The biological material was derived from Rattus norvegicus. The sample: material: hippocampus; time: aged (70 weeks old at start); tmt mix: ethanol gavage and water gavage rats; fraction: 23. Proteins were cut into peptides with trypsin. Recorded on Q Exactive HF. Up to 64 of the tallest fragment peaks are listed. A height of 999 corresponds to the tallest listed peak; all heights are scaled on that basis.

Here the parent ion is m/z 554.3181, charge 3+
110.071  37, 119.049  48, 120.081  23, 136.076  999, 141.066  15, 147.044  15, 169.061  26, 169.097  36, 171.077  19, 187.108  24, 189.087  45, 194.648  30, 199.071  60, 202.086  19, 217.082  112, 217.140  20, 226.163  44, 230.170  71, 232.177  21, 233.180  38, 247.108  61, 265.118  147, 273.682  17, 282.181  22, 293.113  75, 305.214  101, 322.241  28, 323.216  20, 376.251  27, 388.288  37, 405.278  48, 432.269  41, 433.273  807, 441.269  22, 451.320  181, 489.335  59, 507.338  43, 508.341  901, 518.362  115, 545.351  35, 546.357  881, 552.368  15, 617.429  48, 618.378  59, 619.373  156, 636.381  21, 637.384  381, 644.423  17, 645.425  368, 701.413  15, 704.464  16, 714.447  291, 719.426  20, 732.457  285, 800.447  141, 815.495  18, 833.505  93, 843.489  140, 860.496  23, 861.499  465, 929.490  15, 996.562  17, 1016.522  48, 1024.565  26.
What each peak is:
y1 +K[TMTpro]	451.320
y1 2+	226.163
y2 +G	508.341
y3 +E	637.384
y4 +Y	800.447
y5 +E	929.490
y6 +S	1016.522
b1 +[TMTpro]-Q	433.273
b2 +I	546.357
b3 +V	645.425
b4 +S	732.457
b5 +E	861.499
b6 +Y	1024.565
y3-H2O	619.373
b4-H2O	714.447
b5-H2O	843.489
a1	405.278
a2	518.362
a3	617.429
a4	704.464
a5	833.505
a6	996.562
internal-VS-H2O	169.097
internal-VS	187.108
internal-SE-CO	189.087
internal-SE-H2O	199.071
internal-SE	217.082
internal-EY-CO	265.118
internal-EY	293.113
immonium Y	136.076
whole tag	305.214
Leading candidate: [TMTpro]-QIVSEYEGK[TMTpro] - 99%
Modified residues: a TMTpro tag on the N-terminus and a TMTpro tag on K9
Share of listed intensity explained: 88%
Bonds covered: 8 of 8
Stretches of unproven order: none